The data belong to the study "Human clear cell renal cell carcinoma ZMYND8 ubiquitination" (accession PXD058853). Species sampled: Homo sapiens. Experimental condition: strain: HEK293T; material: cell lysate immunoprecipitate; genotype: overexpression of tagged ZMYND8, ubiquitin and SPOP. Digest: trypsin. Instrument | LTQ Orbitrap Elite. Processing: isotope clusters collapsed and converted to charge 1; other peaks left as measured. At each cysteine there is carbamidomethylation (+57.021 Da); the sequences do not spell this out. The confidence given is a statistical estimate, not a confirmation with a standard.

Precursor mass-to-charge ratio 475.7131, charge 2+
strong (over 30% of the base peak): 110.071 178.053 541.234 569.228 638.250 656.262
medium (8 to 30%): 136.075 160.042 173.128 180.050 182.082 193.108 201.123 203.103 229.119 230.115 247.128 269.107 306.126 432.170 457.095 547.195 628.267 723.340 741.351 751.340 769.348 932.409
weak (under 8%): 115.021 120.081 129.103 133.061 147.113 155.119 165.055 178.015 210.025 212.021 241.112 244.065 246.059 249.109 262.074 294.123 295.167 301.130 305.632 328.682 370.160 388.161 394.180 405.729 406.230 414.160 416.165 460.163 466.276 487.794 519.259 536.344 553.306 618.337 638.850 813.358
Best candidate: HMYHSLY [99%]
Modified residues: none
Monoisotopic mass: 949.4116 Da
Matched intensity: 63%
Cleavages seen: 6 of 6
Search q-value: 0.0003
From protein: Large ribosomal subunit protein eL19 (RPL19, P84098)
Residues: 118-124
Species: Homo sapiens
Neutral mass: 949.412 Da
Residues whose order the peaks leave open: none
Fragment annotation: {"y1": 182.082, "y2": 295.167, "y4": 519.259, "y6": 813.358, "b2": 269.107, "b3": 432.170, "b4": 569.228, "b5": 656.262, "b6": 769.348, "b3-H2O": 414.160, "b5-H2O": 638.250, "b6-H2O": 751.340, "a2": 241.112, "a4": 541.234, "a5": 628.267, "a6": 741.351, "int(SL-CO)": 173.128, "int(SL)": 201.123, "int(YH)": 301.130, "int(YHS)": 388.161, "imm. H": 110.071, "imm. Y": 136.075}